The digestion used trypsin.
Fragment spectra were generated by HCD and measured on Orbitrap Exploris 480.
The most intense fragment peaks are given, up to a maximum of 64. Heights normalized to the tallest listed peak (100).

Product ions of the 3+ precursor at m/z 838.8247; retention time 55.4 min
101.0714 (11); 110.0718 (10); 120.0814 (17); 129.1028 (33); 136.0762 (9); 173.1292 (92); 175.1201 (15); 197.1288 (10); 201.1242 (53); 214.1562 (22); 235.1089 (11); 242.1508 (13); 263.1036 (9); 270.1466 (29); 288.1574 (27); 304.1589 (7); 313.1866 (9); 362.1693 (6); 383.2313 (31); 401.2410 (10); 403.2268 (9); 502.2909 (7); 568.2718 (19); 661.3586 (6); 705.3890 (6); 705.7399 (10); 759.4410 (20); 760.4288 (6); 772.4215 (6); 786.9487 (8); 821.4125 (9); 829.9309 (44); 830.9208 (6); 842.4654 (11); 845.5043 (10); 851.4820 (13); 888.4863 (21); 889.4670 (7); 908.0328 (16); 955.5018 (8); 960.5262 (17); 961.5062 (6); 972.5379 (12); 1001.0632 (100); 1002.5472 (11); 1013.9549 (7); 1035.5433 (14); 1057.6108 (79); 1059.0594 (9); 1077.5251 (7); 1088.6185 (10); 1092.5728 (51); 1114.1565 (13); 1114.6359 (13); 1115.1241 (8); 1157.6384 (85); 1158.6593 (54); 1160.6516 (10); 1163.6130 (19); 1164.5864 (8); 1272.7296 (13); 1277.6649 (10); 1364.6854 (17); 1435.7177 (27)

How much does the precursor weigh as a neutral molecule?
The m/z less the proton mass (1.00728), all multiplied by 3, is 2513.452 Da.

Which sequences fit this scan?
TVSIIGEIETAKIAKDAIEMLLR (0.90)

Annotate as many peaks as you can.
175.1201 = y1 | 661.3586 = y5 | 845.5043 = y7 | 960.5262 = y8 | 1088.6185 = y9 | 1272.7296 = y11 | 786.9487 = y14++ | 851.4820 = y15++ | 908.0328 = y16++ | 972.5379 = y17++ | 1001.0632 = y18++ | 1057.6108 = y19++ | 1114.1565 = y20++ | 1157.6384 = y21++ | 201.1242 = b2 | 288.1574 = b3 | 401.2410 = b4 | 842.4654 = y15-H2O++ | 270.1466 = b3-H2O | 383.2313 = b4-H2O | 705.3890 = b14-NH3++ | 173.1292 = a2
Probable second peptide in the scan: QIASNAGFEGSIVVER, charge 2, m/z 838.94; its peaks: 242.1508 = b2 | 313.1866 = b3 | 759.4410 = y7 | 888.4863 = y8 | 1092.5728 = y10 | 1163.6130 = y11 | 1364.6854 = y13 | 1435.7177 = y14